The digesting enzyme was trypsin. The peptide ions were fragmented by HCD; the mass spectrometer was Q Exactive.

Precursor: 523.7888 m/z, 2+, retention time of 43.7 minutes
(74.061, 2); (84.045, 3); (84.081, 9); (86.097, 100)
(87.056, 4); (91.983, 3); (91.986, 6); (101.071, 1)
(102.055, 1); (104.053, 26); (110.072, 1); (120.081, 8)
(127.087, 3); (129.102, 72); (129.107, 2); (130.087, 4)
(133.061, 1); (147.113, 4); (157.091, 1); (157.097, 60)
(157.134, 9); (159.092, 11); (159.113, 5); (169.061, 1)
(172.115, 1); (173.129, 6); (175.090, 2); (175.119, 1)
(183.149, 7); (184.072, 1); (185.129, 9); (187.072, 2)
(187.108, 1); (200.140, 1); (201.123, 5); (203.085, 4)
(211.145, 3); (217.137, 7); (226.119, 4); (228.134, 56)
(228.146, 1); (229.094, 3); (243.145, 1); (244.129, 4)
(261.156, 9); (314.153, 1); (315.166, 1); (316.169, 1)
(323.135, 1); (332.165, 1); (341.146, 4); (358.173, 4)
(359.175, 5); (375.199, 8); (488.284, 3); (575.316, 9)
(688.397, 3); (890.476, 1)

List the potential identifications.
(carb)-LAMLSINNK [0.90]

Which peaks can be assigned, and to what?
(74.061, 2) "?"; (84.045, 3) "?"; (84.081, 9) "imm K-NH3"; (86.097, 100) "imm L/I"
(87.056, 4) "imm N"; (91.983, 3) "?"; (91.986, 6) "?"; (101.071, 1) "?"
(102.055, 1) "?"; (104.053, 26) "imm M"; (110.072, 1) "?"; (120.081, 8) "?"
(127.087, 3) "?"; (129.102, 72) "a1"; (129.107, 2) "?"; (130.087, 4) "y1-NH3"
(133.061, 1) "?"; (147.113, 4) "y1"; (157.091, 1) "?"; (157.097, 60) "b1"
(157.134, 9) "?"; (159.092, 11) "?"; (159.113, 5) "?"; (169.061, 1) "?"
(172.115, 1) "?"; (173.129, 6) "int LS-CO"; (175.090, 2) "int AM-CO"; (175.119, 1) "?"
(183.149, 7) "?"; (184.072, 1) "?"; (185.129, 9) "?"; (187.072, 2) "?"
(187.108, 1) "?"; (200.140, 1) "a2"; (201.123, 5) "int LS"; (203.085, 4) "int AM"
(211.145, 3) "?"; (217.137, 7) "?"; (226.119, 4) "?"; (228.134, 56) "b2"
(228.146, 1) "?"; (229.094, 3) "int NN"; (243.145, 1) "y2-H2O"; (244.129, 4) "y2-NH3"
(261.156, 9) "y2"; (314.153, 1) "int MLS-H2O"; (315.166, 1) "int SIN"; (316.169, 1) "int AML"
(323.135, 1) "?"; (332.165, 1) "int MLS"; (341.146, 4) "?"; (358.173, 4) "y3-NH3"
(359.175, 5) "b3"; (375.199, 8) "y3"; (488.284, 3) "y4"; (575.316, 9) "y5"
(688.397, 3) "y6"; (890.476, 1) "y8"

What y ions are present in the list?
y1, y2, y3, y4, y5, y6 and y8.

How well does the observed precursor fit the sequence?
The mass error is +3.8 ppm, as the calculated m/z is 523.7868.